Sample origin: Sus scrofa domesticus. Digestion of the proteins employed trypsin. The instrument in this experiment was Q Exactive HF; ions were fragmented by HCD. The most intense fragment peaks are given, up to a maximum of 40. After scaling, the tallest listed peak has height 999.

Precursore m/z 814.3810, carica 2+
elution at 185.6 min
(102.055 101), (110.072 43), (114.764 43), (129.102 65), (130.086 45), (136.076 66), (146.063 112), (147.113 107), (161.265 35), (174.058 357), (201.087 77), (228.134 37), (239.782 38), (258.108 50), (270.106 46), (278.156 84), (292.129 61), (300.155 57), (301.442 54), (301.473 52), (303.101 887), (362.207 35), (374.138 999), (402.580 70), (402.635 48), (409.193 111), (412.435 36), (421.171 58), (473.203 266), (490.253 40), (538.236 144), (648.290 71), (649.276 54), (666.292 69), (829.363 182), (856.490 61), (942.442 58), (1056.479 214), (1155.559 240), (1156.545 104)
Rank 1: (+42.01)-MEAVVNLYQEMMK [99%]
Elemental formula: C70H114N16O22S3; Mass error: +1.2 ppm; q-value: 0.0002; Residues whose order the peaks leave open: none
Annotated peaks:
ion	m/z
imm E	102.055
y1-H2O+	129.102
y1-NH3+	130.086
imm Y	136.076
a1+	146.063
y1+	147.113
b1+	174.058
internal EA	201.087
internal NL	228.134
internal QE	258.108
y2+	278.156
internal YQ	292.129
internal EAV	300.155
b2+	303.101
b3+	374.138
y3+	409.193
internal YQE	421.171
b4+	473.203
y4+	538.236
y5-H2O+	648.290
y5+	666.292
y6+	829.363
y7+	942.442
y8+	1056.479
y9+	1155.559